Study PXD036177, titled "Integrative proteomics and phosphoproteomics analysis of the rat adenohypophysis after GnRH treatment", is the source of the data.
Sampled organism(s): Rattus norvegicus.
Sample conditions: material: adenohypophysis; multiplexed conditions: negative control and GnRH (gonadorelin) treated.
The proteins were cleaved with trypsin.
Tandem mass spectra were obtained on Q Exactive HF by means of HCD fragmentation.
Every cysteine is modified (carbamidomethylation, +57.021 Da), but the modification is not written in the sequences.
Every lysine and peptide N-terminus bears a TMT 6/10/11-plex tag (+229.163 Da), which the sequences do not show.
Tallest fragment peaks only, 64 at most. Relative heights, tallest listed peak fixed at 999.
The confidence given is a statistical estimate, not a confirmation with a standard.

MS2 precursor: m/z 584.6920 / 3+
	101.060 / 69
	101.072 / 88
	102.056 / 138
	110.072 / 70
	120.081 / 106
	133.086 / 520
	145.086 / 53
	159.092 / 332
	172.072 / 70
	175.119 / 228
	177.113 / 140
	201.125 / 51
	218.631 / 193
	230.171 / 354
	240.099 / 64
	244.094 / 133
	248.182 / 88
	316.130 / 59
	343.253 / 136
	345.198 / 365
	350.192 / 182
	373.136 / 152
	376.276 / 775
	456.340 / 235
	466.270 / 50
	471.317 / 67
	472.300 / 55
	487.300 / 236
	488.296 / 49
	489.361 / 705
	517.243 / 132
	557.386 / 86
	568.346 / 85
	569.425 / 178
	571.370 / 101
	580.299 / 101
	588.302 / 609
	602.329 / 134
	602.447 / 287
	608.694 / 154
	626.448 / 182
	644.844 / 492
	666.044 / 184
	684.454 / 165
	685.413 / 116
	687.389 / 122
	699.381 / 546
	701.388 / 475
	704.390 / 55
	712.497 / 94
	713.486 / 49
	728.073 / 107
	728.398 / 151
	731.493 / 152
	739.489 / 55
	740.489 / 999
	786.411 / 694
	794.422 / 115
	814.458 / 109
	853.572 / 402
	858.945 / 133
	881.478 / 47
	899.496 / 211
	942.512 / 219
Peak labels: 175.12 y1 +R | 487.30 y4 +NVV | 602.33 y5 +D | 699.38 y6 +P | 350.19 y6 2+ | 786.41 y7 +S | 899.50 y8 +L | 343.25 b1 +L | 456.34 b2 +L | 569.43 b3 +L | 626.45 b4 +G | 740.49 b5 +N | 853.57 b6 +L | 881.48 y8-H2O | 712.50 a5 | 230.17 tag ion
Match: LLLGNLLSPDNVVR
Match probability: 0.99
Modified residues: only the fixed ones; Chemical formula: C76[13C]4H139N20[15N]O22; Theoretical neutral mass: 1751.0508 Da; Mass error: +1.9 ppm; Share of listed intensity explained: 36%; From protein: Importin 5 (Ipo5, A0ABK0LAL4); Taxon: Rattus norvegicus